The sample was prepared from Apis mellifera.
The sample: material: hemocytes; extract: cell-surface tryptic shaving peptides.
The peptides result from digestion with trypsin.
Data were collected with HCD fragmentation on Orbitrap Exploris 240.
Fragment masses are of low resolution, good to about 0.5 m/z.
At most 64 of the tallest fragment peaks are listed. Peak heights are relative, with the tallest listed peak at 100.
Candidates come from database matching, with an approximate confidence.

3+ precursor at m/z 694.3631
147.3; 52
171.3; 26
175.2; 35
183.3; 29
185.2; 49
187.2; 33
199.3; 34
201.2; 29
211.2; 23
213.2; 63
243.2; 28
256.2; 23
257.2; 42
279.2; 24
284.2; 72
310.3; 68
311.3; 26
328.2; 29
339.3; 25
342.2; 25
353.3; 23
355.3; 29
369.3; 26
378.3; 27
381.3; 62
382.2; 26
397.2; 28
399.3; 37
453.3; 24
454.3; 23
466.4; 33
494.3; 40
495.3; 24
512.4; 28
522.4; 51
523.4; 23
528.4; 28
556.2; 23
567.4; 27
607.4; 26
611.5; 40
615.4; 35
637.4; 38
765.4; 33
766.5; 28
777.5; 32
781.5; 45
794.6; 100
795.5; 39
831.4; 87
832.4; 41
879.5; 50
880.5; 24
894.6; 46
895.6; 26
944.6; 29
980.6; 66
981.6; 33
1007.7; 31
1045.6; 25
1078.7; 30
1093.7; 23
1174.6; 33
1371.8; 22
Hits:
1. GAQAAIVVYDITNQDTFVR - 99%
Elemental formula: C92H145N25O30
Monoisotopic mass: 2080.0589 Da
Mass error: +4.1 ppm
Matched intensity: 33%
Backbone bonds with an ion: 14 of 18
Protein match: small monomeric GTPase (LOC100577764, A0A7M7L992)
Location: 92-110
Protein's organism: Apis mellifera
Order taken from the database: G1-Q3, Y9-D10, F17-V18
Fragment annotation: 175.2 y1 +R; 211.2 y3^2 +FV; 522.4 y4 +T; 637.4 y5 +D; 765.4 y6 +Q; 879.5 y7 +N; 980.6 y8 +T; 1093.7 y9 +I; 1371.8 y11 +YD; 257.2 b3 +GAQ; 328.2 b4 +A; 399.3 b5 +A; 512.4 b6 +I; 611.5 b7 +V; 256.2 y2-H2O; 310.3 b4-H2O; 381.3 b5-H2O; 523.4 y4 M+1; 880.5 y7 M+1; 981.6 y8 M+1